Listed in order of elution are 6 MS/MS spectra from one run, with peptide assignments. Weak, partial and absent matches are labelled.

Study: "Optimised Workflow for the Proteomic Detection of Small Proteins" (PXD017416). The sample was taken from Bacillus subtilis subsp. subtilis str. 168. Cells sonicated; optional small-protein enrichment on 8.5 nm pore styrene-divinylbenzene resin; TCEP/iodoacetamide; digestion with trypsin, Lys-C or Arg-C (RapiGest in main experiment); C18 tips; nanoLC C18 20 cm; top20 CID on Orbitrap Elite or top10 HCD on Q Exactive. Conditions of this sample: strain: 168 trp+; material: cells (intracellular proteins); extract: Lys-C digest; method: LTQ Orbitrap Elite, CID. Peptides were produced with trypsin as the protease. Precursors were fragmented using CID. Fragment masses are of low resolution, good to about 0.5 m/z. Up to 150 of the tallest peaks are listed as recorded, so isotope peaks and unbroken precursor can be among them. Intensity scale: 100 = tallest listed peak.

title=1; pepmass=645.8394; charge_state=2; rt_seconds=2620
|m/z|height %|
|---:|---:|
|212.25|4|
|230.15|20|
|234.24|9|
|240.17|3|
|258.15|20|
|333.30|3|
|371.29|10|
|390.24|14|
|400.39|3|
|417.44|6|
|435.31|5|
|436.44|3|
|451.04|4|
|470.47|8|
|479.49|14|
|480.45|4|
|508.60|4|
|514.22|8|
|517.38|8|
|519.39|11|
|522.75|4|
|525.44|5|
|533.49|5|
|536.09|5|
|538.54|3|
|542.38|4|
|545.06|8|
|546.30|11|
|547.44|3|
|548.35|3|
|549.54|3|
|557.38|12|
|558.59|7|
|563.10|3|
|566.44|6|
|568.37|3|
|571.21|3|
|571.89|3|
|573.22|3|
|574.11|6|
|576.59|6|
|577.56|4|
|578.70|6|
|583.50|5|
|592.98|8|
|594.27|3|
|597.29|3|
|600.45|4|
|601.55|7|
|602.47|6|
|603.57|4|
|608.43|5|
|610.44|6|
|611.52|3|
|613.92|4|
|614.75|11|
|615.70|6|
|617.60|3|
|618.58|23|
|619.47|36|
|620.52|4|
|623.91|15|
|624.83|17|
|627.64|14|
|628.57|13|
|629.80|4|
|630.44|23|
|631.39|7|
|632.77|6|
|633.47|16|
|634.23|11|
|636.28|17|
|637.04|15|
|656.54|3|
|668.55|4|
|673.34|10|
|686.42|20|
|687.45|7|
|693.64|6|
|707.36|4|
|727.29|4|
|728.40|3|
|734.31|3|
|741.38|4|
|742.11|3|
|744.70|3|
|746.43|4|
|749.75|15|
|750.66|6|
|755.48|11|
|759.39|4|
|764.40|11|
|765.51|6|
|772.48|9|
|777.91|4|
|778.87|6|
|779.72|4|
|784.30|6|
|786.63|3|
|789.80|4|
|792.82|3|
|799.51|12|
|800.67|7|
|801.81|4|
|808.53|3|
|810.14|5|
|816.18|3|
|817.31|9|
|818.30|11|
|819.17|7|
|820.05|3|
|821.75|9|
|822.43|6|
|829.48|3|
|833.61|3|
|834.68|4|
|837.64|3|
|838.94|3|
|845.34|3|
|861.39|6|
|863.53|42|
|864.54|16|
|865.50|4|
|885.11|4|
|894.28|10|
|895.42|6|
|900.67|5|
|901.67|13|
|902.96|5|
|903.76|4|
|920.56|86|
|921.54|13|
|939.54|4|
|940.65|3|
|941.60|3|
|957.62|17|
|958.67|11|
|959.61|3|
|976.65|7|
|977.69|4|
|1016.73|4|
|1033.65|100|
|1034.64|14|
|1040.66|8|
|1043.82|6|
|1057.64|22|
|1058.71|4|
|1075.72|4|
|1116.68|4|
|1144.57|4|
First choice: (+57.02)-SLLGNMVEGVSK [possible]
Measured neutral mass: 1289.664 Da
Identified fragments:
y10 1033.65
y9 920.56
y8 863.53
y6 618.58
b10 1057.64
a2 230.15
b2 258.15
y8 isotope 864.54
y4 390.24
y10 isotope 1034.64
y9 isotope 921.54
b8 901.67
b7-17 755.48
y5 519.39
b6 673.34
b3 371.29
b7 772.48
y2 234.24
b10-17 1040.66
y10^2+ 517.38
b5-17 525.44
b5 542.38
y6-18 600.45
b10 isotope 1058.71
b11 1144.57
b2-18 240.17
a4 400.39
y3 333.30

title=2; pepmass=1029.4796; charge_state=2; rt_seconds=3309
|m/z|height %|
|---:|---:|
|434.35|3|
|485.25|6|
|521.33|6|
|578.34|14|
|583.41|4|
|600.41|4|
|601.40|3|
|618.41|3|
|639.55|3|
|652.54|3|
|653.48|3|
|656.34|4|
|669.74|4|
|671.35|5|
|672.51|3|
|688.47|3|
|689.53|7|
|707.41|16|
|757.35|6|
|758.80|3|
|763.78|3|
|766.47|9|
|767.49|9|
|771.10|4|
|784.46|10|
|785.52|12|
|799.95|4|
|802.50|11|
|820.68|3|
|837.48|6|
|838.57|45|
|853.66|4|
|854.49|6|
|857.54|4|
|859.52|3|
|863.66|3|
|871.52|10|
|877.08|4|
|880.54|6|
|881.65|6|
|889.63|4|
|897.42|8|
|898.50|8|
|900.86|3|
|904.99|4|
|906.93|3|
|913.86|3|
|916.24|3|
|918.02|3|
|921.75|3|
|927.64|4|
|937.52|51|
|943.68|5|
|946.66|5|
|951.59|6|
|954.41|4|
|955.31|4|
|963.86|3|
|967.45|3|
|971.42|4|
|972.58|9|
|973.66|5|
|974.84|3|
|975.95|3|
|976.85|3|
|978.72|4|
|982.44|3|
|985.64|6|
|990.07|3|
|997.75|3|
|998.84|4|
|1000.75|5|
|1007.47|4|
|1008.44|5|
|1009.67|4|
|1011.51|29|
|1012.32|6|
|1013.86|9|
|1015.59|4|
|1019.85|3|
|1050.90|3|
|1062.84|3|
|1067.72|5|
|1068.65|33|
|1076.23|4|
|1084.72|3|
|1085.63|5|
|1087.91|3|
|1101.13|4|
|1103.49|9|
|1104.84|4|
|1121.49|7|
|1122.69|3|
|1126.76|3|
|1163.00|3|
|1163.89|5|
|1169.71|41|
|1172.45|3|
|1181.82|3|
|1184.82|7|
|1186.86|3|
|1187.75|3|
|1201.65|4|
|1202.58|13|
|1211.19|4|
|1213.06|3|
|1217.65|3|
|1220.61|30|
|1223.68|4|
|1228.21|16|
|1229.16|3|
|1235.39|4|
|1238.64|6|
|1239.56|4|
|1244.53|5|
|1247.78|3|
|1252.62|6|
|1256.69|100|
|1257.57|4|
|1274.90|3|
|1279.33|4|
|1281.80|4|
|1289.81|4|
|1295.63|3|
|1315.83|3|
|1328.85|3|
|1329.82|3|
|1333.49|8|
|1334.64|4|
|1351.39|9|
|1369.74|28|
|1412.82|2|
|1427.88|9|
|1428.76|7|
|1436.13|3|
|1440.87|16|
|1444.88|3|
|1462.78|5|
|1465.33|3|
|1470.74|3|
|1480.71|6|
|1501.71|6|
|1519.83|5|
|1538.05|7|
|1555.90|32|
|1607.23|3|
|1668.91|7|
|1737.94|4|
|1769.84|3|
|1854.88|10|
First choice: NSSTIDALSTMVMEGSM(+57.02)VK [possible]; or NSSTIDALSTMVMEGSMVK(+57.02) [unlikely]
Measured neutral mass: 2056.945 Da
Identified fragments for the leading candidate:
y11 1256.69
y8 937.52
y7 838.57
y10 1169.71
y9 1068.65
y14 1555.90
b12 1220.61
y12 1369.74
y13 1440.87
y6 707.41
y5 578.34
b12-18 1202.58
b8-17 785.52
b8 802.50
b9-18 871.52
b8-18 784.46
b10-18 or y18^2+ 972.58
b11-18 1103.49
y15 1668.91
b11 1121.49
y11-18 1238.64
b14 1480.71
b5-18 485.25
y4 521.33
b14-18 1462.78
b7-18 671.35
b15-18 1519.83
b9 889.63
y11 isotope 1257.57
b6-18 600.41
y3 434.35
b6 618.41

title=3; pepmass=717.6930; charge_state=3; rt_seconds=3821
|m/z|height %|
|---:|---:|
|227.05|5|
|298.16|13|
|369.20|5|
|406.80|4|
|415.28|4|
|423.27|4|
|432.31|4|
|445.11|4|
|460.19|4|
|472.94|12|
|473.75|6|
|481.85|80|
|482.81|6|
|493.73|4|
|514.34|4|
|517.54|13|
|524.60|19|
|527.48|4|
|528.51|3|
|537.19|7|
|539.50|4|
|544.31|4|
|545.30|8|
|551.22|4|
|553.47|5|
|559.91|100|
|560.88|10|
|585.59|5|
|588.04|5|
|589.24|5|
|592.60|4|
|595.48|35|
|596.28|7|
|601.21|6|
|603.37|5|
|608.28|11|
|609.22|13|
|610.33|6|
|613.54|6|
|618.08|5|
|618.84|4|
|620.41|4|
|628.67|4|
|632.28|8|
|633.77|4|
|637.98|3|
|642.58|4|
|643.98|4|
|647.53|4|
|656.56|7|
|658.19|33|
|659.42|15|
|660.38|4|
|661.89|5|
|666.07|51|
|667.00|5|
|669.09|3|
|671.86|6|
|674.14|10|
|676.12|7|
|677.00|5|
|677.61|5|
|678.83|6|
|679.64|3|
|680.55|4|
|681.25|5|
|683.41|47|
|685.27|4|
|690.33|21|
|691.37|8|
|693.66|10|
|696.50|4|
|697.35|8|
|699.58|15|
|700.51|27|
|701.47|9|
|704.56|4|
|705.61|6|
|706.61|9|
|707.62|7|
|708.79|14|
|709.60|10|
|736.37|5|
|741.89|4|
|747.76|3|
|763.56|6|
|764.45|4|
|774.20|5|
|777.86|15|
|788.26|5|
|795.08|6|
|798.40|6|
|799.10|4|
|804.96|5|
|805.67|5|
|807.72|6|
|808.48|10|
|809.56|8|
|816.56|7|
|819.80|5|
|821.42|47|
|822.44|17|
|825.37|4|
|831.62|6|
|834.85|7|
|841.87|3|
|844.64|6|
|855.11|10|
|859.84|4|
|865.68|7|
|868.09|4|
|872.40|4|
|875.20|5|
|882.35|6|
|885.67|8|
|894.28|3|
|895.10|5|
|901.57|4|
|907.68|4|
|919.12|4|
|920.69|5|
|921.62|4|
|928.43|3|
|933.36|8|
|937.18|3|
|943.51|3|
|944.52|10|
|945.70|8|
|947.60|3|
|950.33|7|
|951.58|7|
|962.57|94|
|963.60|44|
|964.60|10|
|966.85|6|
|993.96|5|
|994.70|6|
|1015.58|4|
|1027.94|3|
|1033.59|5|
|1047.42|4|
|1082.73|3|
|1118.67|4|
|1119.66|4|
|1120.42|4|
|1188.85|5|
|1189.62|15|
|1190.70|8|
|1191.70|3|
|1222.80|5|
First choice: (+26.02)-IEFELYPEAAPGTVANFEK [probable]
From protein: Peptidyl-prolyl cis-trans isomerase B (ppiB, P35137)
Measured neutral mass: 2150.057 Da
Identified fragments:
b9^2+ 559.91
y9 962.57
y9^2+ 481.85
y13^2+ 666.07
b6 821.42
y9 isotope 963.60
b10^2+ 595.48
y6-17 690.33
b6 isotope 822.44
b10 1189.62
y10^2+ 517.54
y9-18^2+ 472.94
y5 608.28
y7 808.48
y9-18 944.52
y6-17 isotope 691.37
b10 isotope 1190.70
b4 545.30
y4 537.19
y10 1033.59
y3 423.27
b8 1047.42

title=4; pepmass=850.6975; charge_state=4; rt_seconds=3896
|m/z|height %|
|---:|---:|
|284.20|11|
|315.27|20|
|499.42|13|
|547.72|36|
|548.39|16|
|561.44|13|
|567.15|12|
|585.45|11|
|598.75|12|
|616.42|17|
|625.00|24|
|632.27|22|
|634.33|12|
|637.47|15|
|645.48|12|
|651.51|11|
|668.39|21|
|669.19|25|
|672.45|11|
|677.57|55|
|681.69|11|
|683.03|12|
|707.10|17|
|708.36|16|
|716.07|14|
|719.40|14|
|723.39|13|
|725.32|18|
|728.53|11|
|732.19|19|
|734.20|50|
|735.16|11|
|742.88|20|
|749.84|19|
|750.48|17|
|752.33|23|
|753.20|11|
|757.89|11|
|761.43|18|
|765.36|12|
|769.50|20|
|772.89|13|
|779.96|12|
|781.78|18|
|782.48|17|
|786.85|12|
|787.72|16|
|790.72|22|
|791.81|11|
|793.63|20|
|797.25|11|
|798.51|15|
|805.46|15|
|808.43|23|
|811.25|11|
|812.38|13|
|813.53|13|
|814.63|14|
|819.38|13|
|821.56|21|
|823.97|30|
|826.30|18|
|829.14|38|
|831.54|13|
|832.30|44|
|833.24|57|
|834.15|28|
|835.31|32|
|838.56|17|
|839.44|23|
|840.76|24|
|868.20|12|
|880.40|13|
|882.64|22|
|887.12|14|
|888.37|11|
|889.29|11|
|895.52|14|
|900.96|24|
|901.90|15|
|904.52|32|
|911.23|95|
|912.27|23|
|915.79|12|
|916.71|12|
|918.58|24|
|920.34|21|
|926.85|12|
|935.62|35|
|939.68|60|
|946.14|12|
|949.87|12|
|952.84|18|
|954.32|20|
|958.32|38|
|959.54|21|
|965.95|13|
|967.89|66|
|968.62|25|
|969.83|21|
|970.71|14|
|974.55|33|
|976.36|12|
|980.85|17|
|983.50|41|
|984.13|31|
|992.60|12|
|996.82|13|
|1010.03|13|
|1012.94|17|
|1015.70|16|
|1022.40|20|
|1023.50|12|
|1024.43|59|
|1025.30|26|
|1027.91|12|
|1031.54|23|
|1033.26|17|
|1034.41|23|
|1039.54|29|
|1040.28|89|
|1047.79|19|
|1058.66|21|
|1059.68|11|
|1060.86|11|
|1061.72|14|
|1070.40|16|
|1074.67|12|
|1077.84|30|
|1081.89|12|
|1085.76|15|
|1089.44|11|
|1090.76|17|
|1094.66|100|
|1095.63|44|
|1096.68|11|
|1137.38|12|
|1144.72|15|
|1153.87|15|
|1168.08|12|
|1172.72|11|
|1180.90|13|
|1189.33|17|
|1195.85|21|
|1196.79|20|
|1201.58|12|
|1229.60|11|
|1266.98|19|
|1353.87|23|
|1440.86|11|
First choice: IIEENH(+57.02)TKPEDVVQMLLSATPDLHAVFPAK [unlikely]; or (+57.02)-IIEENHTKPEDVVQMLLSATPDLHAVFPAK [unlikely]; or IIE(+57.02)ENHTKPEDVVQMLLSATPDLHAVFPAK [unlikely]; or IIEE(+57.02)NHTKPEDVVQMLLSATPDLHAVFPAK [unlikely]
Measured neutral mass: 3398.761 Da
Identified fragments for the leading candidate:
y10 1094.66
b15^2+ 911.23
b16^2+ 967.89
b17^2+ 1024.43
y13^2+ 677.57
y14^2+ 734.20
y10 isotope 1095.63
y10^2+ 547.72
y13 1353.87
y8 882.64
y15^2+ 790.72
y6 632.27
y3 315.27
b8 1022.40
y7 769.50
b20^2+ 1153.87
y5 561.44
b8 isotope 1023.50

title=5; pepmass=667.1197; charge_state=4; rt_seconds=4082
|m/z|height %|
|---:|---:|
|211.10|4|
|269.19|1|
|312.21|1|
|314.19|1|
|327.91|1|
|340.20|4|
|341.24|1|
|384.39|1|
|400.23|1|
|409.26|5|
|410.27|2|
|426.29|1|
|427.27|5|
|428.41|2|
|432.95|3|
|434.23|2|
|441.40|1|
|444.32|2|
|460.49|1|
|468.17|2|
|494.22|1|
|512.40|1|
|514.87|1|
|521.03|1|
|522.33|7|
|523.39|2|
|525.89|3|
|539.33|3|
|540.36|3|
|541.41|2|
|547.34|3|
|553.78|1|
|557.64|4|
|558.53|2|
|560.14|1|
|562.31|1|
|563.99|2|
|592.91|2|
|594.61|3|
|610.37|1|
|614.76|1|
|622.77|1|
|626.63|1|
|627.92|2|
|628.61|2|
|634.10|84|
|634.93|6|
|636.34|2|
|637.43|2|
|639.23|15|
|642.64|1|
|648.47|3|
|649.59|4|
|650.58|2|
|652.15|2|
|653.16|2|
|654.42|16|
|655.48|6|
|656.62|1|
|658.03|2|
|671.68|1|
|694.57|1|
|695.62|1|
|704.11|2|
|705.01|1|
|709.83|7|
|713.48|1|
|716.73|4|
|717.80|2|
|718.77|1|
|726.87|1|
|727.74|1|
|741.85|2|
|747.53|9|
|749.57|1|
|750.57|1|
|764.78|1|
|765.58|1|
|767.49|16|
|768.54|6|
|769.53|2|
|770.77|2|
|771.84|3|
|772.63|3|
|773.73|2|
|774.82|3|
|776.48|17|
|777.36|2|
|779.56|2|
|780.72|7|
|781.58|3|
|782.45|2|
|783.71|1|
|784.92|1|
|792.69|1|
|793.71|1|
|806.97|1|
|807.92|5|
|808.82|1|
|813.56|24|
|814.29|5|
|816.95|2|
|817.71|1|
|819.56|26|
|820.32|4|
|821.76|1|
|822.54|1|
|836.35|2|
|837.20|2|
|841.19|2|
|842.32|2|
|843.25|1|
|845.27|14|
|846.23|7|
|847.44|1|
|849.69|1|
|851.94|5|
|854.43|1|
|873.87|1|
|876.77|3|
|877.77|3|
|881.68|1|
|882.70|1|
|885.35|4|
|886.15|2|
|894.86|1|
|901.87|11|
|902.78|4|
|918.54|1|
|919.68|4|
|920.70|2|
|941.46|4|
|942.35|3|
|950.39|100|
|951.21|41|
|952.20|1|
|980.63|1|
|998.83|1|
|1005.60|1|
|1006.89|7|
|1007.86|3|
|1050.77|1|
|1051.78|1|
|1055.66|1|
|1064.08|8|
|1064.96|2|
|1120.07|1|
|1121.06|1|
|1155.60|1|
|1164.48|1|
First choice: (+26.02)-LAESLNLPLEQIMHMPQHILLAK [probable]
From protein: Uncharacterized protein YycC (yycC, P37481)
Measured neutral mass: 2664.450 Da
Identified fragments:
y16^2+ 950.39
y16^3+ 634.10
y21^3+ 819.56
y21-17^3+ or y21-18^3+ 813.56
y20^3+ 776.48
b7 767.49
b6 654.42
y14^2+ 845.27
y15^2+ 901.87
y19^3+ 747.53
b5-18 522.33
b7 isotope 768.54
b6 isotope 655.48
y8 919.68
b2 211.10
b3 340.20
b6-18 636.34
y4 444.32
b5-18 isotope 523.39
y8 isotope 920.70

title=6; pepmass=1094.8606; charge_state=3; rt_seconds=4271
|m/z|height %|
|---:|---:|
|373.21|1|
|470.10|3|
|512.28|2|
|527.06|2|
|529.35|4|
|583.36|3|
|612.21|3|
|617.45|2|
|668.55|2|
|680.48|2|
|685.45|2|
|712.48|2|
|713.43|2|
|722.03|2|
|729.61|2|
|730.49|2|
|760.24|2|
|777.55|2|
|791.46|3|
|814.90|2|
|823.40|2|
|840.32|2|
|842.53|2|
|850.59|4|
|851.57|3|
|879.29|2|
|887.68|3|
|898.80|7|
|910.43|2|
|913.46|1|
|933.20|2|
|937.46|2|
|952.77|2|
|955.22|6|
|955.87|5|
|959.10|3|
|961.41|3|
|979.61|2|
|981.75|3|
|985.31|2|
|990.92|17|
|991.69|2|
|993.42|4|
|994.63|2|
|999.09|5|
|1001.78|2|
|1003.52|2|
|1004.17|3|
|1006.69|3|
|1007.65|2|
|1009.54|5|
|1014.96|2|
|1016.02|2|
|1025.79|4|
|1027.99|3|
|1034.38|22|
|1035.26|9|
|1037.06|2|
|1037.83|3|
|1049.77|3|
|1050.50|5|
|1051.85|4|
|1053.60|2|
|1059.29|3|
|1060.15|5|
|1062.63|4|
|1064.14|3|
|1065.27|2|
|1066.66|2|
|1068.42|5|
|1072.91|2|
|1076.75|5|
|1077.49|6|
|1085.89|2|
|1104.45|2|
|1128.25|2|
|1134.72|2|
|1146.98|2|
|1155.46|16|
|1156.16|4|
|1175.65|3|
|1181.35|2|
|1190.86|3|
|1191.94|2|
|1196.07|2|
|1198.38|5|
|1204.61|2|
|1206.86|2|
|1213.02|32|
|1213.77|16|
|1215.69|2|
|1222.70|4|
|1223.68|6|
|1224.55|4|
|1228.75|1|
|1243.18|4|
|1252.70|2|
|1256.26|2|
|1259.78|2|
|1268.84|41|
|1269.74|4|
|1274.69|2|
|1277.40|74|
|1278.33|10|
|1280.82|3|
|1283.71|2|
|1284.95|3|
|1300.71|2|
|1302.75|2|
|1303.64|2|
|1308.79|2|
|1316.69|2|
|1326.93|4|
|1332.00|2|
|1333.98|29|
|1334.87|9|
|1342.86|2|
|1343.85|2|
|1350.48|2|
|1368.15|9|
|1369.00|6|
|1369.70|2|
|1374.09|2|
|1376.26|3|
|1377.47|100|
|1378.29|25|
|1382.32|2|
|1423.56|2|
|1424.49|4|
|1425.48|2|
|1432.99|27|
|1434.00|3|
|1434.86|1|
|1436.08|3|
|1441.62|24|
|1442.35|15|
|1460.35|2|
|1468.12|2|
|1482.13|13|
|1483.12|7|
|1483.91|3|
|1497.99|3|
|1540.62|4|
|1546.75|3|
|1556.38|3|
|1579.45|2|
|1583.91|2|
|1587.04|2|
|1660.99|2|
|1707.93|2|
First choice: ATDLQSIQ(+0.98)DEISALTDEIDGISN(+0.98)RTEFNGK [unlikely]; or ATDLQSIQ(+0.98)DEISALTDEIDGISNRTEFN(+0.98)GK [unlikely]; or ATDLQSIQDEISALTDEIDGISN(+0.98)RTEFNGK isolated at M+1 [unlikely]; or ATDLQ(+0.98)SIQDEISALTDEIDGISN(+0.98)RTEFNGK [unlikely]
Measured neutral mass: 3281.560 Da
Identified fragments for the leading candidate:
y25^2+ 1377.47
y23^2+ 1277.40
y23-18^2+ 1268.84
y22^2+ 1213.02
y24^2+ 1333.98
y26-18^2+ or y26-17^2+ 1432.99
y26^2+ 1441.62
y19^2+ 1034.38
y18^2+ 990.92
y21^2+ 1155.46
y11 1223.68
b5 529.35
y11 isotope 1224.55
b12 1302.75
b12 isotope 1303.64